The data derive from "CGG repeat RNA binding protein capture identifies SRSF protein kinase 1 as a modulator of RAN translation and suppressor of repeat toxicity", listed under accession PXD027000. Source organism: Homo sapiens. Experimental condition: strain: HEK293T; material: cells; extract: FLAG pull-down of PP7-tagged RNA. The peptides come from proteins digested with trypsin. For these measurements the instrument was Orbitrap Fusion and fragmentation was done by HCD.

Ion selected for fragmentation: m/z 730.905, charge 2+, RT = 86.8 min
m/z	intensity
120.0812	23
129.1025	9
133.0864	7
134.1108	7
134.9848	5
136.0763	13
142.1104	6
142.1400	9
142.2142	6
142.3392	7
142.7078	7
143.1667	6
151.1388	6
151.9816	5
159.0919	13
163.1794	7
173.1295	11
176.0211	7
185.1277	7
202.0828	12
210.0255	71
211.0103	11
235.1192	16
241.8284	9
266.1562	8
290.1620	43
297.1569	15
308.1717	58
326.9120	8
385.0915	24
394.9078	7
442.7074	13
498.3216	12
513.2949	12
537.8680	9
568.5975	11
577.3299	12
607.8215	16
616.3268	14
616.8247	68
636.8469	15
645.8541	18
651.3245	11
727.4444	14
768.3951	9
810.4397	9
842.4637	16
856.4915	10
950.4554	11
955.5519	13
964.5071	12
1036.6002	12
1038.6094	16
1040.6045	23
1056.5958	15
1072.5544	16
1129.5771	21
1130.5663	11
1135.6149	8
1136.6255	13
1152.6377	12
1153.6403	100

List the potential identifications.
GIHPTIISESFQK(+4.03)
How sure: 0.99

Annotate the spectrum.
120.0812 is Imm-F | 134.1108 is y1-NH3 | 151.1388 is y1 | 290.1620 is b3-H2O | 308.1717 is b3 | 513.2949 is y4 | 577.3299 is y10²⁺ | 636.8469 is y11-H2O²⁺ | 645.8541 is y11²⁺ | 842.4637 is y7 | 955.5519 is y8 | 1056.5958 is y9 | 1135.6149 is y10-H2O | 1136.6255 is y10-NH3 | 1153.6403 is y10

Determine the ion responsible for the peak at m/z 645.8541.
That's y11²⁺ at m/z 645.8541, in other words the last 11 residues (HPTIISESFQK), charge 2+.

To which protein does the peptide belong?
T-complex protein 1 subunit delta (CCT4, P50991), residues 127 to 139.

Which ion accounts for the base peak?
m/z 1153.6403 is labelled y10, which refers to the last 10 residues (PTIISESFQK), charge 1+.